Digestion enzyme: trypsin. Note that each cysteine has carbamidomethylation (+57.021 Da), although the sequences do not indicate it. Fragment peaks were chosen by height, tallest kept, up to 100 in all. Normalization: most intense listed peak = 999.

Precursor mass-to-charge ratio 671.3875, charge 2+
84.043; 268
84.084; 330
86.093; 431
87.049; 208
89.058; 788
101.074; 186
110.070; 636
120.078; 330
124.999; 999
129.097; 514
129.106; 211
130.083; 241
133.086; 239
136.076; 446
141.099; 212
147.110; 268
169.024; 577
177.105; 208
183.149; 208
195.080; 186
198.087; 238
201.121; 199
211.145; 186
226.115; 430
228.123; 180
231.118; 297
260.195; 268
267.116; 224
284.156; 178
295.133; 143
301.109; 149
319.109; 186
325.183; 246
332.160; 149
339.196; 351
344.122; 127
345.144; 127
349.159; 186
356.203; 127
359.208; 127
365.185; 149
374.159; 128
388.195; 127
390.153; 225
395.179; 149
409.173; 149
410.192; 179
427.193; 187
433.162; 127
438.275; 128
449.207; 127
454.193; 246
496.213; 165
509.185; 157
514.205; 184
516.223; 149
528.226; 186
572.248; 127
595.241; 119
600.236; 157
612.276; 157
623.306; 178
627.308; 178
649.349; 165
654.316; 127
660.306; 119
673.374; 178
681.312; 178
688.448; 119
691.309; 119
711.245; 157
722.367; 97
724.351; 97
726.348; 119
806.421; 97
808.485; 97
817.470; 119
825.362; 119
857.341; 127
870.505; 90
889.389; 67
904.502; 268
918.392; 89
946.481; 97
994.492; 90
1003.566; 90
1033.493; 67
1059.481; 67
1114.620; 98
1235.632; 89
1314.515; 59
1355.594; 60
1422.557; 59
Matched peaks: 84.043 = Imm-E-H2O, 84.084 = Imm-K-NH3, 101.074 = Imm-Q, 130.083 = y(1)-NH3, 147.110 = y(1), 183.149 = a(2), 211.145 = b(2), 260.195 = y(2), 339.196 = b(3), 438.275 = b(4), 817.470 = y(7), 904.502 = y(8), 1003.566 = y(9), 1114.620 = y(10)-NH3
Match: LPQVSEESVLLK (confidence 90%)
Formula: C60H104N14O20
Intensity explained: 16%
Backbone bonds with an ion: 6 of 11
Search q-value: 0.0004
Measured neutral mass: 1340.760 Da
Order not shown by the fragments: L1-P2, E6-L10